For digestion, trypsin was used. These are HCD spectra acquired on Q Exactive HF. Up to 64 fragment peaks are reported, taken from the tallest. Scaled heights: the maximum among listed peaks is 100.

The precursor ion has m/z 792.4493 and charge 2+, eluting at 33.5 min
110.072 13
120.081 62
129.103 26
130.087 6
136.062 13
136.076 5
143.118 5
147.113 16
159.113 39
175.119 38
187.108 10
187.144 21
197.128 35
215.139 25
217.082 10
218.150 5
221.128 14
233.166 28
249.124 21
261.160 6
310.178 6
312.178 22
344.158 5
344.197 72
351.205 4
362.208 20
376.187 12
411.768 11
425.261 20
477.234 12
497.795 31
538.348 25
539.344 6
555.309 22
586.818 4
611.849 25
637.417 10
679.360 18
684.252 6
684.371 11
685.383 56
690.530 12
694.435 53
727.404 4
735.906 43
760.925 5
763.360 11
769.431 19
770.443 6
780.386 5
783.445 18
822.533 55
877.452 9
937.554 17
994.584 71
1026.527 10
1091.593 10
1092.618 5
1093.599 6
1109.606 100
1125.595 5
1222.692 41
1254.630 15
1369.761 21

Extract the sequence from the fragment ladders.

Precursor at m/z 792.4493 and 2+, hence neutral mass 1582.884 Da.

y ions in order from the C-terminus, measured from water plus a proton (19.018):
y1 175.119: +156.101 = R
y2 312.178: +137.059 = H
y3 425.261: +113.083 = L/I
y4 538.348: +113.087 = L/I
y5 637.417: +99.069 = V
y6 694.435: +57.018 = G
y7 822.533: +128.098 = K
y8 937.554: +115.021 = D
y9 994.584: +57.030 = G
y10 1109.606: +115.022 = D
y11 1222.692: +113.086 = L/I
y12 1369.761: +147.069 = F
MH+ - last y ion: 214.13 = a gap that fits L/I + T (order open)

b ladder as read from the N-terminus, with a proton (1.007) as the base:
b2 215.139: +214.132 = a gap that fits L/I + T (order open)
b3 362.208: +147.069 = F

These singly charged ions give only part of the sequence: [214.132 Da]FLDGDKGVLLHR. I and L are not distinguished.

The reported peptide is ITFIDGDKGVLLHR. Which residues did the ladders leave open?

IT weighs 214.132, for the gap of 214.132.
The whole peptide comes to 1582.883 Da, against 1582.884 measured.

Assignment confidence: 0.99
Interpreted peaks:
| m/z | ion |
|---|---|
| 110.072 | H immonium |
| 120.081 | F immonium |
| 175.119 | y1 |
| 187.144 | a2 |
| 197.128 | b2-H2O |
| 215.139 | b2 |
| 221.128 | internal TF-CO |
| 233.166 | internal FI-CO |
| 249.124 | internal TF |
| 261.160 | internal FI |
| 312.178 | y2 |
| 344.197 | b3-H2O |
| 362.208 | b3 |
| 376.187 | internal FID |
| 411.768 | y7++ |
| 425.261 | y3 |
| 477.234 | internal TFID |
| 497.795 | y9++ |
| 538.348 | y4 |
| 555.309 | y10++ |
| 611.849 | y11++ |
| 637.417 | y5 |
| 685.383 | y12++ |
| 694.435 | y6 |
| 735.906 | y13++ |
| 783.445 | precursor-H2O++ |
| 822.533 | y7 |
| 937.554 | y8 |
| 994.584 | y9 |
| 1091.593 | y10-H2O |
| 1109.606 | y10 |
| 1222.692 | y11 |
| 1369.761 | y12 |